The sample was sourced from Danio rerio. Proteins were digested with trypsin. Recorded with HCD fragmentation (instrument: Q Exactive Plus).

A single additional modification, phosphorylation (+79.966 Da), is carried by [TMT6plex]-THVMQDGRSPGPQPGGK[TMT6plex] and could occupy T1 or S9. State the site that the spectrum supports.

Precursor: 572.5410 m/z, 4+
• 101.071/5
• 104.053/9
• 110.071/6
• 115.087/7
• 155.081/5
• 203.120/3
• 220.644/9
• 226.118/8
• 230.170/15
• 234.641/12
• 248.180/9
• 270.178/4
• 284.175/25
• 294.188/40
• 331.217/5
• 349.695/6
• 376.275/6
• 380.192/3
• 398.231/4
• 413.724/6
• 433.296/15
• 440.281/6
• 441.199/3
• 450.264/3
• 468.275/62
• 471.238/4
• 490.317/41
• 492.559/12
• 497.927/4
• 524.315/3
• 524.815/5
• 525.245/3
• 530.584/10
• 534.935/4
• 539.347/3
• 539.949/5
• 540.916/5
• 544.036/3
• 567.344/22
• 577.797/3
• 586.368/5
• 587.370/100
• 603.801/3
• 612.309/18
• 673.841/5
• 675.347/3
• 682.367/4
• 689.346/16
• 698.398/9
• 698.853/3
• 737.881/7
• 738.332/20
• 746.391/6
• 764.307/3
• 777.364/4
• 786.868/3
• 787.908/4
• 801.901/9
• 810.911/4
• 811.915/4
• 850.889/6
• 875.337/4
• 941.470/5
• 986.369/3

S9 carries the modification: [TMT6plex]-THVMQDGRS[Phospho]PGPQPGGK[TMT6plex]. S9 fits b3++ at 284.175, b2 at 468.275 and b3 at 567.344; the alternative, T1, fails to.

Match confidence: almost certain, 99%
Labelled peaks: 376.275 = y1, 433.296 = y2, 490.317 = y3, 587.370 = y4, 294.188 = y4++, 673.841 = y11++, 331.217 = b1, 468.275 = b2, 234.641 = b2++, 567.344 = b3, 284.175 = b3++, 349.695 = b4++, 413.724 = b5++, 941.470 = b6, 471.238 = b6++, 577.797 = b8++, 441.199 = b9+++, 738.332 = b11++, 492.559 = b11+++, 786.868 = b12++, 850.889 = b13++, 398.231 = y6-NH3++, 682.367 = y12-H3PO4++, 746.391 = y13-H3PO4++, 811.915 = y14-H3PO4++, 450.264 = b2-H2O, 612.309 = b9-H3PO4++, 689.346 = b11-H3PO4++, 801.901 = b13-H3PO4++, 440.281 = a2, 539.347 = a3, 155.081 = PG internal, 226.118 = PQ internal, 380.192 = PGPQ internal, 101.071 = imm. Q, 104.053 = imm. M, 110.071 = imm. H, 230.170 = whole tag